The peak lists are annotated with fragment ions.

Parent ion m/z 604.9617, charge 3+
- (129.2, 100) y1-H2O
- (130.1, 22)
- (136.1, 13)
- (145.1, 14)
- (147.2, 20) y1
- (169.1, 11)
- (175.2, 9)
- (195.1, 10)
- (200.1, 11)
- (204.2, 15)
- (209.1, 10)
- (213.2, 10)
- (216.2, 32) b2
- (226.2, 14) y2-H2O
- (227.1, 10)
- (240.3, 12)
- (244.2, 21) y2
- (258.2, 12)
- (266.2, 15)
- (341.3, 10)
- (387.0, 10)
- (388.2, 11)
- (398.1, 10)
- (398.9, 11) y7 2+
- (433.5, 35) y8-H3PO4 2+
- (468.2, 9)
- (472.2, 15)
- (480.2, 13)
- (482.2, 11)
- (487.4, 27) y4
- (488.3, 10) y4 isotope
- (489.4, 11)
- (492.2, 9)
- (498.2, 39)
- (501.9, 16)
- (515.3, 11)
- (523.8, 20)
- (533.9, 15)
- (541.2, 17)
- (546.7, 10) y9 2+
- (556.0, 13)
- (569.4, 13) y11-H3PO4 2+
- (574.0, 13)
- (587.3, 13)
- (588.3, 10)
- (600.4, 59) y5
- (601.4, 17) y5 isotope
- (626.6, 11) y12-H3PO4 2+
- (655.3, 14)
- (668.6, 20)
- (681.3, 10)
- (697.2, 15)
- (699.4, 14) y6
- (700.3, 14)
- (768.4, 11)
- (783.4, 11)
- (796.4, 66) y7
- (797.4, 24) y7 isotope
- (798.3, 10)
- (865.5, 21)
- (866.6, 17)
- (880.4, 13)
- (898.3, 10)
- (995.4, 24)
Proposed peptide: TNTM(ox)NGSKS(ph)PVISRPK - 98%
Modified residues: oxidation on M4 and phosphorylation on S9
Chemical formula: C71H126N23O28PS
Error: +1.7 ppm
Intensity explained: 43%
Bond coverage: 8 of 15
Protein: Protein enabled homolog (Enah, Q03173)
Residues: 732-747
Species: Mus musculus

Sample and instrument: The sample was obtained from Mus musculus. Experimental condition: material: spinal cord lysate; extract: SDS-PAGE gel slice, in-gel trypsin digest. Analysis was carried out on Orbitrap Fusion Lumos. MS2 resolution: low (0.5 m/z tolerance).